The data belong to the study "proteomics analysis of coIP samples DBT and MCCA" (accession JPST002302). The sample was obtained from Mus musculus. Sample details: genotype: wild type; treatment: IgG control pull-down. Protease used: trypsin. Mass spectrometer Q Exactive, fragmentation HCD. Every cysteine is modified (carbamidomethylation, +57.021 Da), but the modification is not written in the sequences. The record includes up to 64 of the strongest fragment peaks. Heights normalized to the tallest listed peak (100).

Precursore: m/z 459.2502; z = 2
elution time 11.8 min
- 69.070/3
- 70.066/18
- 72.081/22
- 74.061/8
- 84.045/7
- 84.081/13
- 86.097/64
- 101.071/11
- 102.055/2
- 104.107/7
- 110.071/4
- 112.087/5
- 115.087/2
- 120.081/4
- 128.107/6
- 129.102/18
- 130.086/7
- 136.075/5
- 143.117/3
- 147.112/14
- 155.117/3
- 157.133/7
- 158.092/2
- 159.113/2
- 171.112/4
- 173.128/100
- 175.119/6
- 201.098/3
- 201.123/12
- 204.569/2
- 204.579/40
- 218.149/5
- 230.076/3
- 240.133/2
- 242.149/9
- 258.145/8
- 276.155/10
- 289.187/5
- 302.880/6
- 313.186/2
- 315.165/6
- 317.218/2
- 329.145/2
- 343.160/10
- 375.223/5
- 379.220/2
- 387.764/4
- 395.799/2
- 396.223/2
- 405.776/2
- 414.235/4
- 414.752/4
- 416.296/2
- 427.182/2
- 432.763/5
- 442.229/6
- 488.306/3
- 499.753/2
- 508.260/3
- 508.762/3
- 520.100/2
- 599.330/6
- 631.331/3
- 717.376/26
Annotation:
* 147.11 = y1
* 276.16 = y2
* 375.22 = y3
* 488.31 = y4
* 717.38 = y7
* 201.12 = b2
* 258.15 = b3
* 315.17 = b4
* 129.10 = y1-H2O
* 130.09 = y1-NH3
* 240.13 = b3-H2O
* 74.06 = a1
* 173.13 = a2
* 230.08 = GGD internal
* 329.15 = VGGD internal
* 343.16 = GGDL internal
* 72.08 = immonium V
* 84.05 = immonium E-H2O
* 84.08 = immonium K-NH3
* 86.10 = immonium L/I
* 102.06 = immonium E
Shortlist:
#1 TVGGDLVEK | 0.99
Modified residues: none
Elemental formula: C39H68N10O15
Calculated mass: 916.4866 Da
Precursor error: -0.8 ppm
Bonds covered: 7 of 8
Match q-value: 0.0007
From protein: Phenylalanine--tRNA ligase, mitochondrial (Fars2, Q99M01)
Position in protein: 387-395
Species: Mus musculus
Measured neutral mass: 916.486 Da
Stretches of unproven order: T1-V2